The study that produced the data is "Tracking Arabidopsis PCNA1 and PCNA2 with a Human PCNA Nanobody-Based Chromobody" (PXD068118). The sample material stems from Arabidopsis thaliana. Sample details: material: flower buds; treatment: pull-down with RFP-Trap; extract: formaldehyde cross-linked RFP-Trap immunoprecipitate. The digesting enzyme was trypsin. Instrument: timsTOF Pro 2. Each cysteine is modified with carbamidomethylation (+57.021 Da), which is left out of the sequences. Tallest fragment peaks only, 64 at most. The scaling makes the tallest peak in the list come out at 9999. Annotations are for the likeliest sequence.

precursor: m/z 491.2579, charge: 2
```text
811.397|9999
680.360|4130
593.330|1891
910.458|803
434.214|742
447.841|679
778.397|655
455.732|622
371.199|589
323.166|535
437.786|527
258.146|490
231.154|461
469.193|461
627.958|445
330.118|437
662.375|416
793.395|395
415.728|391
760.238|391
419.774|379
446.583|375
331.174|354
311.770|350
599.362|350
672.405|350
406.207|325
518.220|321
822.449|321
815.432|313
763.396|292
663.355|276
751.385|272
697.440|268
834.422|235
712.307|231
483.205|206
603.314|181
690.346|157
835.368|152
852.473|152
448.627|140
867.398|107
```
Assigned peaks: 811.397: y7; 680.360: y6; 593.330: y5; 910.458: y8; 455.732: y8++; 793.395: y7-H2O; 406.207: y7++; 518.220: b5
Peptide call: AVMSELFGK [almost certain]
PTMs: none
Calculated mass: 980.5001 Da
Matched intensity: 59%
Cleavages seen: 5 of 8
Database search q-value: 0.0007
Observed mass: 980.501 Da